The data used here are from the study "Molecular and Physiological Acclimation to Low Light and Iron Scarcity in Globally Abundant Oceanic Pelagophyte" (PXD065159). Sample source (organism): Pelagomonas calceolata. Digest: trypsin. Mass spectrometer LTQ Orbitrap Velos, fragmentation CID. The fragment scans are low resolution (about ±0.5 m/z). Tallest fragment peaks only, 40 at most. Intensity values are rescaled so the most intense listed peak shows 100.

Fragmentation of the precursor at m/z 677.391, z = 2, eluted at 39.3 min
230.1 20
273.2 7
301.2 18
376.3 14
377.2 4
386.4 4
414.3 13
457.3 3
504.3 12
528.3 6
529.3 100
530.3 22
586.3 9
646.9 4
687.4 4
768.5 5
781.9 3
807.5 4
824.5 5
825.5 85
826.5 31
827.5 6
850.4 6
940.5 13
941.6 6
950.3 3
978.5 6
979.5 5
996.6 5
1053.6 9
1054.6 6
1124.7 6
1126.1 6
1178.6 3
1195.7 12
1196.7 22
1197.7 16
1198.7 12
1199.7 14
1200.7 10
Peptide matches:
* [+229.1629]-ALDGTYQK[+229.1629] (confidence 99%)
Formula: C55[13C]8H102N12[15N]2O18
Calculated mass: 1352.7706 Da
Protein match: Amino acid transporter transmembrane domain-containing protein (PECAL_1P02930, A0A8J2S8E8)
Protein positions: 212-219
Neutral mass: 1352.767 Da
Stretches of unproven order: none
Annotation: 273.2: a1, 301.2: b1, 376.3: y1, 377.2: y1 M+1, 386.4: a2, 414.3: b2, 504.3: y2, 529.3: b3, 530.3: b3 M+1, 586.3: b4, 687.4: b5, 768.5: y4, 807.5: y5-18, 825.5: y5, 826.5: y5 M+1, 850.4: b6, 940.5: y6, 941.6: y6 M+1, 978.5: b7, 1053.6: y7, 1054.6: y7 M+1